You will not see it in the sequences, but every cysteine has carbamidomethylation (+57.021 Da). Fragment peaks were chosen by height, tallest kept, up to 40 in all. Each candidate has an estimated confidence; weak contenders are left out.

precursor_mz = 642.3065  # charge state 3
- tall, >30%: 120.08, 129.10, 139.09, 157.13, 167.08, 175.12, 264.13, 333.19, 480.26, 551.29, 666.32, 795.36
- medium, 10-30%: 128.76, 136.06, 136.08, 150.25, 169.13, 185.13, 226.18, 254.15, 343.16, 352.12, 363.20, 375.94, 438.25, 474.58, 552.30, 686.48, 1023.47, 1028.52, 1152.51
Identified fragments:
120.08 imm(F)
157.13 a2
175.12 y1
185.13 b2
254.15 b3-H3PO4
333.19 y3
352.12 b3
480.26 y4
551.29 y5
666.32 y6
795.36 y7
1023.47 y9
1152.51 y10
Candidates:
1. AIS[Phospho]PPVKEDIEDAFSAR [secure, 99%]
Error: -0.1 ppm
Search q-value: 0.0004
Species: Mus musculus
Neutral mass: 1923.898 Da

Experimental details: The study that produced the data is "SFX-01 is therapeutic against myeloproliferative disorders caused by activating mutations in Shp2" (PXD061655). In terms of species, the sample is from Mus musculus. Sample conditions: material: CD11b+ myeloid bone marrow cells; genotype: Ptpn11 D61G heterozygous; time: 2 h; medium: serum-free medium; extract: TiO2-enriched phosphopeptides. Proteins were digested with trypsin. Measured on Q Exactive.